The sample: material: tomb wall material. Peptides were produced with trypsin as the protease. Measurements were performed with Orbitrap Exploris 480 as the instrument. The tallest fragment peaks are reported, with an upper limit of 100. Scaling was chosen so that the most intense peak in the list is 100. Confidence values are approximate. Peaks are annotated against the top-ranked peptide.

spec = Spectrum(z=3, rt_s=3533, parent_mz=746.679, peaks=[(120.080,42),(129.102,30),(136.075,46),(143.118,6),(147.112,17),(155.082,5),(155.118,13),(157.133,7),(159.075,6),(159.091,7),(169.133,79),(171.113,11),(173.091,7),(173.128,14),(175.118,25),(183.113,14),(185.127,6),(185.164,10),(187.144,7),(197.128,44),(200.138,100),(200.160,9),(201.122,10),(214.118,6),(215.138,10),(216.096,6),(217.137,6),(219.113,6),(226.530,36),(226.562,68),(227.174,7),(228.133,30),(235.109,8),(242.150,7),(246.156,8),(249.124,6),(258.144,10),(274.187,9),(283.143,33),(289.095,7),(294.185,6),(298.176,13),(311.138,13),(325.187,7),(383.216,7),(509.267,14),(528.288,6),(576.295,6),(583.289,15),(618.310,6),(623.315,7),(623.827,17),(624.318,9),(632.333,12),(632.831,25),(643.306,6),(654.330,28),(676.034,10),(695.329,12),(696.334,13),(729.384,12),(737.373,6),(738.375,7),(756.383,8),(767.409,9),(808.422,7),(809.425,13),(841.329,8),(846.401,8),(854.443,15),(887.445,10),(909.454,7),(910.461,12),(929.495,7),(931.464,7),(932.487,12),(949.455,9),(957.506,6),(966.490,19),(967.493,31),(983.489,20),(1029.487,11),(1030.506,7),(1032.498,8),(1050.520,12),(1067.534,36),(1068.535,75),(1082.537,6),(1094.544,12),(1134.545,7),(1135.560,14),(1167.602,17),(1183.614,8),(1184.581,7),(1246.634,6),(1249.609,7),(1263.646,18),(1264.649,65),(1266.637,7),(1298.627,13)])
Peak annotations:
- 175.118: y1 +R
- 246.156: y2 +A
- 383.216: y3 +H
- 583.289: y5 +AE
- 654.330: y6 +A
- 767.409: y7 +I
- 854.443: y8 +S
- 983.489: y9 +E
- 1183.614: y11 +TV
- 1298.627: y12 +D
- 756.383: y14 2+ +NV
- 311.138: b2 +FY
- 841.329: b7
- 283.143: a2
- 120.080: F immonium
- 136.075: Y immonium
Peptide: FYAGC(cam)QNVDTVESIAAEHAR
Probability correct: 75%
Competing matches: FYAGC(cam)QNVDTVESLAAEHAR (25%)
Observed mass: 2237.015 Da